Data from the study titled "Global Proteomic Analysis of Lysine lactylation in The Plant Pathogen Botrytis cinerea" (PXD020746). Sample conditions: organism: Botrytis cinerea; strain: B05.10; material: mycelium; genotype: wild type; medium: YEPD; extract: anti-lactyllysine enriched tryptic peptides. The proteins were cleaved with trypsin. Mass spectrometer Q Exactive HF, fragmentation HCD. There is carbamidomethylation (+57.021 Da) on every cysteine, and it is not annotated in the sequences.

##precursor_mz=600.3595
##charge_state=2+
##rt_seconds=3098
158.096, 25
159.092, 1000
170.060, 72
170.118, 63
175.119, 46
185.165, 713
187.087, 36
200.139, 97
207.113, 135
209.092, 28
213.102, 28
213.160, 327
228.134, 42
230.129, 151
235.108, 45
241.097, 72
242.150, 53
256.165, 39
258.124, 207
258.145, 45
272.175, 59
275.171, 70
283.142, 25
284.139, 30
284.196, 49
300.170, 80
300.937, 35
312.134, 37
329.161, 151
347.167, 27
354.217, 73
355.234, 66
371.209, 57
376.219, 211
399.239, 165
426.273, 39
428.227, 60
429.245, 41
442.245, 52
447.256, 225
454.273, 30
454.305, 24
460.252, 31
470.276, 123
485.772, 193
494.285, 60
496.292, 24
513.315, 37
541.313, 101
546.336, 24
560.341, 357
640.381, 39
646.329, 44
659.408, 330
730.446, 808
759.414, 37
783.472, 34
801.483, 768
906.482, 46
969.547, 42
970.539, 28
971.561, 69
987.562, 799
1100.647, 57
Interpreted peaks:
| m/z | ion |
|---|---|
| 275.171 | y2 |
| 376.219 | y3 |
| 447.256 | y4 |
| 560.341 | y5 |
| 659.408 | y6 |
| 730.446 | y7 |
| 801.483 | y8 |
| 987.562 | y9 |
| 494.285 | y9++ |
| 1100.647 | y10 |
| 213.160 | b2 |
| 399.239 | b3 |
| 470.276 | b4 |
| 541.313 | b5 |
| 640.381 | b6 |
| 258.145 | y2-NH3 |
| 429.245 | y4-H2O |
| 783.472 | y8-H2O |
| 969.547 | y9-H2O |
| 970.539 | y9-NH3 |
| 485.772 | y9-NH3++ |
| 185.165 | a2 |
| 513.315 | a5 |
| 230.129 | int WA-CO |
| 242.150 | int AAV |
| 258.124 | int WA |
| 272.175 | int LW-CO |
| 284.196 | int AVL |
| 300.170 | int LW |
| 329.161 | int WAA |
| 355.234 | int AAVL |
| 371.209 | int LWA |
| 428.227 | int WAAV |
| 442.245 | int LWAA |
| 159.092 | imm W |
ID: VLWAAVLATQK
ID confidence: 99%
Modified residues: none | Elemental formula: C57H94N14O14 | Calculated mass: 1198.7074 Da | Precursor mass error: -2.5 ppm | Matched intensity: 85% | Bonds covered: 9 of 10 | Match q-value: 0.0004 | Observed mass: 1198.704 Da | Residues whose order the peaks leave open: Q10-K11